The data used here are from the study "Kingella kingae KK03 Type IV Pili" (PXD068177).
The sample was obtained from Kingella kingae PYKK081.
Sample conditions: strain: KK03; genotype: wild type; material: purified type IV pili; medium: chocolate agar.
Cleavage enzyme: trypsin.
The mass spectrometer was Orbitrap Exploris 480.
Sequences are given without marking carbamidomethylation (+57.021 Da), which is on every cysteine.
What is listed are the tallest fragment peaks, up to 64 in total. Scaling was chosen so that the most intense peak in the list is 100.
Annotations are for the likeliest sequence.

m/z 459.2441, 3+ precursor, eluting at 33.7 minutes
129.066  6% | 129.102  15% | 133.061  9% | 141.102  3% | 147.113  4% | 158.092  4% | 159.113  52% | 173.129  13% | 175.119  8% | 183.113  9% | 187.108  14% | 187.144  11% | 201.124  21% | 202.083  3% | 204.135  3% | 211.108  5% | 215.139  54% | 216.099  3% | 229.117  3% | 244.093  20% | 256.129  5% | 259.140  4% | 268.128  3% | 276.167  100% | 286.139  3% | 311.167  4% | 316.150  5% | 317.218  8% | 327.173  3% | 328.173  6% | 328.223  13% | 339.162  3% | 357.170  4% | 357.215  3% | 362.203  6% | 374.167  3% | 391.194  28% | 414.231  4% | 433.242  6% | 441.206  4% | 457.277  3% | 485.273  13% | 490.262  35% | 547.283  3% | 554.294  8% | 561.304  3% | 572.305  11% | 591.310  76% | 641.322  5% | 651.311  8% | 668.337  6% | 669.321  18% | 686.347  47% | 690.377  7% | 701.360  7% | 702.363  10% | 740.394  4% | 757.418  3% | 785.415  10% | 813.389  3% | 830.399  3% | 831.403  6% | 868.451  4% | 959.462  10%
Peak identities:
  175.119 y1 +R
  276.167 y2 +T
  391.194 y3 +D
  490.262 y4 +V
  591.310 y5 +T
  690.377 y6 +V
  357.215 b3 +KLD
  414.231 b4 +G
  485.273 b5 +A
  572.305 b6 +S
  686.347 b7 +N
  785.415 b8 +V
  158.092 y1-NH3
  259.140 y2-NH3
  374.167 y3-NH3
  554.294 b6-H2O
  668.337 b7-H2O
  669.321 b7-NH3
  868.451 b9-H2O
  457.277 a5
  757.418 a8
  129.066 int GA
  173.129 int VT-CO
  183.113 int VT-H2O
  201.124 int VT
  202.083 int SN
  216.099 int GAS
  229.117 int LD
  244.093 int DGA
  286.139 int LDG
  316.150 int TVD
Peptide call: KLDGASNVTVDTR (0.99)
Formula: C56H98N18O22; Error: +0.1 ppm; Bonds covered: 10 of 12; Order not shown by the fragments: K1-D3